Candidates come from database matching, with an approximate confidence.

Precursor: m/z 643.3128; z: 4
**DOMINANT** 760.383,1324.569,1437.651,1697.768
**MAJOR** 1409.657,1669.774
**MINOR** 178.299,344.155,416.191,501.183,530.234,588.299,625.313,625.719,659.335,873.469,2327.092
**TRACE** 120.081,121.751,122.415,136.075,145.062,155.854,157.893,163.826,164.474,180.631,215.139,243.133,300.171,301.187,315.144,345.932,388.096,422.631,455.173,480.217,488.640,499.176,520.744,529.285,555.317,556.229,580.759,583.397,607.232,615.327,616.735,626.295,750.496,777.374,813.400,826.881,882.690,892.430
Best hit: IELSSAQQTDVNLPYITADATGPK, carrying a calcium ion in place of two protons (+37.947 Da) at an undetermined site (40%)
Observed mass: 2569.222 Da
What each peak is: b15 at 1697.768, y8 at 760.383, b13 at 1437.651, b12 at 1324.569, a15 at 1669.774, a13 at 1409.657, y7 at 659.335, y9 at 873.469, y6 at 588.299, a2 at 215.139, b2 at 243.133, Y immonium at 136.075, y12-NH3^2 at 615.327, y3 at 301.187

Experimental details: The sample was digested using trypsin. The instrument in this experiment was Orbitrap Fusion Lumos. Fragments with a clear isotope pattern were recalculated as singly charged ions.